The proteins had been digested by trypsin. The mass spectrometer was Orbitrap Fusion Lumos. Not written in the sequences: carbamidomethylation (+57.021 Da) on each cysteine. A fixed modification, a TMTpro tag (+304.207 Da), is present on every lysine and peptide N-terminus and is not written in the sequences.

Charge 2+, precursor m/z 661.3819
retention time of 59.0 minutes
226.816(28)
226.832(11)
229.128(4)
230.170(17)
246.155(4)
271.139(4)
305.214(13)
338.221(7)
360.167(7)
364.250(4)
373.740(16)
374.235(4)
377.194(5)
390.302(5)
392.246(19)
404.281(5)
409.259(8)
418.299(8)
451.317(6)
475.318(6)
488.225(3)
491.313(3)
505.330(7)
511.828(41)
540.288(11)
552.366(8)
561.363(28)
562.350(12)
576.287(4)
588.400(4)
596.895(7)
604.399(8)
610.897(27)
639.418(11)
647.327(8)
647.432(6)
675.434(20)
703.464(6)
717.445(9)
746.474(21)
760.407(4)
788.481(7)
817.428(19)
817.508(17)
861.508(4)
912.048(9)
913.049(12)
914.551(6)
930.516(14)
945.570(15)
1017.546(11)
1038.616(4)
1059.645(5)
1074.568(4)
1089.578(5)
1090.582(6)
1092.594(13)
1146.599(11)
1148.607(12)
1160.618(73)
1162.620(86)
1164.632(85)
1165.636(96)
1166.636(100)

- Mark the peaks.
  229.128 is y2-NH3 | 246.155 is y2 | 305.214 is whole tag | 360.167 is y3-NH3 | 364.250 is a1 | 377.194 is y3 | 392.246 is b1 | 488.225 is y4-NH3 | 505.330 is b2 | 562.350 is b3 | 576.287 is y5 | 647.327 is y6 | 675.434 is b4 | 746.474 is b5 | 760.407 is y7 | 817.428 is y8 | 817.508 is b6 | 930.516 is y9 | 945.570 is b7

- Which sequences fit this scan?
  * SIGLAAQMAR - 99%

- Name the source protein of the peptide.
  Endonuclease MutS2 (mutS, Q6MNH7), residues 341 to 350.